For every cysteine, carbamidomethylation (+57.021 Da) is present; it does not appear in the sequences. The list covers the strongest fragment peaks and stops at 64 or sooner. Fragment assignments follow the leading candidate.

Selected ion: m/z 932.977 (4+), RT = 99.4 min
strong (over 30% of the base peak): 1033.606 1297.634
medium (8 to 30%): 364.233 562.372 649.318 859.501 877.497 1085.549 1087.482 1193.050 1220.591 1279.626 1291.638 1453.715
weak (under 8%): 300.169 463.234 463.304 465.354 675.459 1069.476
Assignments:
1085.549 y11
1297.634 y13
649.318 y13^2
1453.715 y15
364.233 b3
463.304 b4
562.372 b5
675.459 b6
877.497 b8
1033.606 b10
1279.626 y13-H2O
859.501 b8-H2O
First choice: IHLVVLDSVGIGAAPDANNFSNAGVPDGASDTLGHISK [low]

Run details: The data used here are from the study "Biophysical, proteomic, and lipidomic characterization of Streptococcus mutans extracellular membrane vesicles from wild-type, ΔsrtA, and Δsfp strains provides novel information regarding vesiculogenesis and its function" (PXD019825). The analysed material came from Streptococcus mutans serotype C. Experimental condition: material: cytoplasmic membrane; medium: Terleckyj defined medium; genotype: sfp deletion. Digest: trypsin. The instrument used was Q Exactive HF.